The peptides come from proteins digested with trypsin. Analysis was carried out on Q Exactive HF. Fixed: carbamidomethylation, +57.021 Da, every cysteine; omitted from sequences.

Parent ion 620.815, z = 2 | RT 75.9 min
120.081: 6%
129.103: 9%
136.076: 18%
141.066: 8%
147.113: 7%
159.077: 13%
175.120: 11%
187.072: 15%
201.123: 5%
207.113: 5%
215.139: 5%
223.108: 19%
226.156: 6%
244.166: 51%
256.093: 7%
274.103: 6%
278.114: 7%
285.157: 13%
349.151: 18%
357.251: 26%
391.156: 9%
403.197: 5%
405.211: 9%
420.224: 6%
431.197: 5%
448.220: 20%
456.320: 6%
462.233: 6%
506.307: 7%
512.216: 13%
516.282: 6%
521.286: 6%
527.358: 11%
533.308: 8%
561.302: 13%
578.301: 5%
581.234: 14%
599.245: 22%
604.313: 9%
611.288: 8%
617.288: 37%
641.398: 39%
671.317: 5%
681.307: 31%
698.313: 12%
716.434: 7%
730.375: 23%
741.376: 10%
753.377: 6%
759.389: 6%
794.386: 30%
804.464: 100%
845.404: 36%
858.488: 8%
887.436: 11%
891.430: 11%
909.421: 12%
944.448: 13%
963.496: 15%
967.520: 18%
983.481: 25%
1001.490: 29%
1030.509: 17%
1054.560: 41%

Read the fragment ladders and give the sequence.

The 2+ precursor at m/z 620.815 corresponds to a neutral mass of 1239.615 Da.

y series, C-terminal end first, starting from the mass of water plus a proton (19.018):
y1 147.113: +128.095 = K
y2 244.166: +97.053 = P
y3 357.251: +113.085 = L/I
y4 456.320: +99.069 = V
y5 527.358: +71.038 = A
y6 641.398: +114.040 = N
y7 804.464: +163.066 = Y
y8 967.520: +163.056 = Y
y9 1054.560: +87.040 = S
What is left from the last y ion to MH+: 186.06 = perhaps W, or A + D, or E + G (order unknown)

The b series is read from the N-terminus and starts from a proton (1.007):
b? 187.072: +186.065 = perhaps W, or A + D, or E + G (order unknown)
b? 274.103: +87.031 = S

Partial sequence: (186.065 Da)SYYNAVLPK. L is written for L/I.

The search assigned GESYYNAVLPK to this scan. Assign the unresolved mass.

186.065 Da is GE, whose residues add up to 186.064.
Calculated mass 1239.614 Da; observed 1239.615 Da.

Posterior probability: 0.99
Assignments: 129.103 [y1-H2O]; 136.076 [immonium Y]; 147.113 [y1]; 159.077 [a2]; 187.072 [b2]; 226.156 [y2-H2O]; 244.166 [y2]; 256.093 [b3-H2O]; 274.103 [b3]; 285.157 [internal NAV]; 349.151 [internal YNA]; 357.251 [y3]; 448.220 [internal YNAV]; 456.320 [y4]; 512.216 [internal YYNA]; 527.358 [y5]; 641.398 [y6]; 804.464 [y7]; 967.520 [y8]; 1054.560 [y9]